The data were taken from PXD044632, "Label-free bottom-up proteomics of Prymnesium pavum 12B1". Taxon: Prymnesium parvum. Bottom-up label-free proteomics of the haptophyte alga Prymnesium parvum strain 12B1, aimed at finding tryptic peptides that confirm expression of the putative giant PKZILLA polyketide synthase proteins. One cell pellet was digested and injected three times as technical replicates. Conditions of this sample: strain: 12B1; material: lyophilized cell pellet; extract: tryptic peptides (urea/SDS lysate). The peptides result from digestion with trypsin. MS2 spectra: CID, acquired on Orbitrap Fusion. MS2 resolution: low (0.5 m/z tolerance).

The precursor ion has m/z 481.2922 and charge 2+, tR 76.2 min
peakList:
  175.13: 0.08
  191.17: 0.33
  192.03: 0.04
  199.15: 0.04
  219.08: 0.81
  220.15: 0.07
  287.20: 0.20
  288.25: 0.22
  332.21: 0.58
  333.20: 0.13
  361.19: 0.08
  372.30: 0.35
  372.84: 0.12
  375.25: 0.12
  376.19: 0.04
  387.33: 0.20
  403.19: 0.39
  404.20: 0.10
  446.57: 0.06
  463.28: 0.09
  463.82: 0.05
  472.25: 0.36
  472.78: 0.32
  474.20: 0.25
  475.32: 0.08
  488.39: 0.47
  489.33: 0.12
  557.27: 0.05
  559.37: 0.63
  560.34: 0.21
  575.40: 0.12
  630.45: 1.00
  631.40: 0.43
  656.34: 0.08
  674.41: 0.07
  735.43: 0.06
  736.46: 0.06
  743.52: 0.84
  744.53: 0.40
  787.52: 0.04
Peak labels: 175.13 = y1, 288.25 = y2, 387.33 = y3, 488.39 = y4, 559.37 = y5, 630.45 = y6, 743.52 = y7, 372.30 = y7(2+), 219.08 = b2, 332.21 = b3, 403.19 = b4, 474.20 = b5, 575.40 = b6, 674.41 = b7, 787.52 = b8, 557.27 = b6-H2O, 656.34 = b7-H2O, 191.17 = a2, 375.25 = a4, 472.25 = p-H2O(2+), 404.20 = b4 13C, 475.32 = b5 13C, 489.33 = y4 13C, 560.34 = y5 13C, 631.40 = y6 13C, 744.53 = y7 13C
ID: FAIAATVIR
ID confidence: high, 99%
Modifications: none
Chemical formula: C45H76N12O11
Calculated monoisotopic mass: 960.5757 Da
Precursor mass error: -6.0 ppm
From protein: ABC transporter domain-containing protein (AB1Y20_017959, A0AB34JM39)
Location: 237-245
Taxon: Prymnesium parvum
Measured neutral mass: 960.570 Da
Order taken from the database: F1-A2